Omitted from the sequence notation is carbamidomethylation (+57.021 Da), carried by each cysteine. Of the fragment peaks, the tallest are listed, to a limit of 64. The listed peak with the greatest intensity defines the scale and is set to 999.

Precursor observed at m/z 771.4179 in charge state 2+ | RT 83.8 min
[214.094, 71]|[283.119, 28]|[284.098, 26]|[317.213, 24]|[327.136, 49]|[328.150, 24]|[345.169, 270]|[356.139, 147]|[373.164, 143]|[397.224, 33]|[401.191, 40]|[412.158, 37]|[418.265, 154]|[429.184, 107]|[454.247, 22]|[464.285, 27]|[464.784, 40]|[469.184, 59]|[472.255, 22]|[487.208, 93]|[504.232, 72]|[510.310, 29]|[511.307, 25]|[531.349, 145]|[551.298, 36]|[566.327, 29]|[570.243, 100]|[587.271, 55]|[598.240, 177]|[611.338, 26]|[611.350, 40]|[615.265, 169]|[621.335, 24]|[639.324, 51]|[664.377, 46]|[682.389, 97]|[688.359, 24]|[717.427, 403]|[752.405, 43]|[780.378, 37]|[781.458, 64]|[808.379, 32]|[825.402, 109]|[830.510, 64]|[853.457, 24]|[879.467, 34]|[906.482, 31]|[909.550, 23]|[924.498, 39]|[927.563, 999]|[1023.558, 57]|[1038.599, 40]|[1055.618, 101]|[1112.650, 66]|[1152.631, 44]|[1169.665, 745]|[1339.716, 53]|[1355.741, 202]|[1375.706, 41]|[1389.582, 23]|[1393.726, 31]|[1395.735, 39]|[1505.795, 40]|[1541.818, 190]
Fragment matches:
418.265 y4
531.349 y5
717.427 y6
830.510 y7
927.563 y8
464.285 y8++
1055.618 y9
1112.650 y10
1169.665 y11
1355.741 y12
373.164 b2
487.208 b4
615.265 b5
825.402 b7
909.550 y8-H2O
1038.599 y9-NH3
1152.631 y11-NH3
598.240 b5-NH3
808.379 b7-NH3
345.169 a2
587.271 a5
1541.818 prec
397.224 internal-PIW
429.184 internal-WGGQ
472.255 internal-WITA
611.350 internal-PIWIT
682.389 internal-PIWITA
First choice: WWGGQPIWITAVK
Match probability: 0.99
Modifications: none
Formula: C77H108N18O16
Monoisotopic mass: 1540.8191 Da
Precursor mass error: +1.4 ppm
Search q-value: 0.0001
Order taken from the database: T10-K13

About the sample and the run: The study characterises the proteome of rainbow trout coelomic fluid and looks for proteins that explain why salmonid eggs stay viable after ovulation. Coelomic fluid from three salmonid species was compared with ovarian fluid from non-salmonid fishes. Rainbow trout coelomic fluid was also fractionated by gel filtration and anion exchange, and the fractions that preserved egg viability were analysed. Digestion of the proteins employed trypsin. The instrument in this experiment was timsTOF Pro.